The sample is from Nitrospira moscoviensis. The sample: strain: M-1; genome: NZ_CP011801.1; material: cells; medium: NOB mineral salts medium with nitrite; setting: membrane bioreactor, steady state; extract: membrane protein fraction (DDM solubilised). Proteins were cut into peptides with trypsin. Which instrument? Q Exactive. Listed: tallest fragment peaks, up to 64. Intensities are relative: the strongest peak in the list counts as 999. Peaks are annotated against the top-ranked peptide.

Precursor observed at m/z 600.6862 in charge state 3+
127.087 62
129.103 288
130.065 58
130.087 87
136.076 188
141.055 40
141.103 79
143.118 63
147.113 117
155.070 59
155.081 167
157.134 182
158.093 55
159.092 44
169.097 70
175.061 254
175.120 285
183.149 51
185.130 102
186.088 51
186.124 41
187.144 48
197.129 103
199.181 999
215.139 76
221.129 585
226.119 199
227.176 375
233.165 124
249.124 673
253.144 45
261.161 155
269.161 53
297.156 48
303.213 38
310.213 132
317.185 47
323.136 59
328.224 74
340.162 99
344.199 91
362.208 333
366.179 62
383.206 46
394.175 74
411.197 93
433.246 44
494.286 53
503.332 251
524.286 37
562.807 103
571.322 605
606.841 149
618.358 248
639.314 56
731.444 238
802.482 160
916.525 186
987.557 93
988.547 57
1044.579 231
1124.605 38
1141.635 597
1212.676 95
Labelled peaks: {"y1": 175.120, "y2": 303.213, "y4": 503.332, "y5": 618.358, "y6": 731.444, "y7": 802.482, "y8": 916.525, "y9": 987.557, "y9^2+": 494.286, "y10": 1044.579, "y11": 1141.635, "y11^2+": 571.322, "y12": 1212.676, "y12^2+": 606.841, "b2": 227.176, "b3": 328.224, "y1-NH3": 158.093, "y11-NH3": 1124.605, "y11-NH3^2+": 562.807, "b3-H2O": 310.213, "a2": 199.181, "int. PG-CO": 127.087, "int. AP-CO": 141.103, "int. PG": 155.081, "int. LA-CO": 157.134, "int. AP": 169.097, "int. LA": 185.130, "int. AN": 186.088, "int. IT-CO": 187.144, "int. IT-H2O": 197.129, "int. IT": 215.139, "int. TF-CO": 221.129, "int. APG": 226.119, "int. FL-CO": 233.165, "int. TF": 249.124, "int. FL": 261.161, "int. APGA": 297.156, "int. PGAN": 340.162, "int. ITF-H2O": 344.199, "int. ITF": 362.208, "int. PGANA": 411.197, "int. TFLA": 433.246, "int. PGANAL": 524.286}
Interpretation: LITFLAPGANALDTVKR 99%
Chemical formula: C82H138N22O23; Calculated monoisotopic mass: 1799.0305 Da; Mass error: +3.5 ppm; Source protein: Multidrug efflux system protein (NITMOv2_0025, A0A0K2G6J6); Protein's organism: Nitrospira moscoviensis; Observed mass: 1799.037 Da; Termini: one end was not made by the enzyme